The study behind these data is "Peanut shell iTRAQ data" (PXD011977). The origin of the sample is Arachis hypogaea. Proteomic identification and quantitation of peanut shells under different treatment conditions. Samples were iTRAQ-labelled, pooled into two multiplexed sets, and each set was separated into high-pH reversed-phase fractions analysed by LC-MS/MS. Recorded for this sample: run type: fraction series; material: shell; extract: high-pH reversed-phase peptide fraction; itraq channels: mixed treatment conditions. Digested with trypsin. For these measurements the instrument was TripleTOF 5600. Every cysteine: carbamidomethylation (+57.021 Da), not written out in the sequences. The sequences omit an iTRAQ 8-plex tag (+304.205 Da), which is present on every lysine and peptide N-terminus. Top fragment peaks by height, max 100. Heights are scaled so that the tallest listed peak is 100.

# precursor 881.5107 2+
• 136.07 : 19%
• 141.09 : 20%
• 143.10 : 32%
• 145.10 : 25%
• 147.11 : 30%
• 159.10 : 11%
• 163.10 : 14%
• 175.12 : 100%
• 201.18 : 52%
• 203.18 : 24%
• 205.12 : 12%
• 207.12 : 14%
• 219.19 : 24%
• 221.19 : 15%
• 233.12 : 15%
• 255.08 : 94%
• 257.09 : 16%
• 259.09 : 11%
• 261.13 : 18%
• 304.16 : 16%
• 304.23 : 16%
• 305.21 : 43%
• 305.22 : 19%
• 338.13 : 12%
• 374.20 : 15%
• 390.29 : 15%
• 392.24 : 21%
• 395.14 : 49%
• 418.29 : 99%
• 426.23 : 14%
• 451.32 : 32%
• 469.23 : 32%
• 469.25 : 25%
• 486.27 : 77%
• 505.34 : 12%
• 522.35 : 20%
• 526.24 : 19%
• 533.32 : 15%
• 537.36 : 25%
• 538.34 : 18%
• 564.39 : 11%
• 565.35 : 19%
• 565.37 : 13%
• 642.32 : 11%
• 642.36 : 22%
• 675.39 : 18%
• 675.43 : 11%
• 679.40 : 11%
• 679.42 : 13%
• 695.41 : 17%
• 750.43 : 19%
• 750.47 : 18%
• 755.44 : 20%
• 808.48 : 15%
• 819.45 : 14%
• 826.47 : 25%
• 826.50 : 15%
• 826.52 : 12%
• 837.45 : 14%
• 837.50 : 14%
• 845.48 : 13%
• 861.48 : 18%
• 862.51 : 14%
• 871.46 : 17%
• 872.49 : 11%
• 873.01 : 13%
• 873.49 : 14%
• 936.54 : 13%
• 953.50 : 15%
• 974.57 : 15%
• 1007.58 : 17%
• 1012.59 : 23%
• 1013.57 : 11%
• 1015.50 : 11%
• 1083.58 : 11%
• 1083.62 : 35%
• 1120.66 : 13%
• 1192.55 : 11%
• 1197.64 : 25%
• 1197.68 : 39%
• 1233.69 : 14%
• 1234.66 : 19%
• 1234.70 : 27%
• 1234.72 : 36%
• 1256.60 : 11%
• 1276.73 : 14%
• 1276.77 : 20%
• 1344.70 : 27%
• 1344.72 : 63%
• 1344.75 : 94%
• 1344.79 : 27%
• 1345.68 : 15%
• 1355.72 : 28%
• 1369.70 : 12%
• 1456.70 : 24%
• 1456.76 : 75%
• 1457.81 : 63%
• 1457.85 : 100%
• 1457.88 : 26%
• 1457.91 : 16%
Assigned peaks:
* 175.12 = y1
* 418.29 = b1
* 486.27 = y4
* 1344.72 = y13
* 1083.62 = y11
* 469.23 = y4-NH3
* 537.36 = a2
* 826.47 = y8
* 1197.64 = y12
* 1012.59 = y10
* 642.36 = y6
* 1276.77 = b10
* 755.44 = y7
* 750.43 = b4
* 1007.58 = b7
* 533.32 = y11-H2O++
* 390.29 = a1
* 808.48 = y8-H2O
* 819.45 = b5-H2O
* 936.54 = b6
* 1120.66 = b8
* 565.37 = b2
* 873.01 = prec-NH3++
* 679.40 = b3
* 872.49 = prec-H2O++
Rank 1: IFNASVALGVPVDR
ID confidence: 99%
Modifications: only the fixed ones
Formula: C73[13C]7H132N21[15N]O22
Explained intensity: 29%
Backbone bonds with an ion: 9 of 13
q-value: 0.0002
Order not shown by the fragments: S5-V6, G9-V10, P11-D13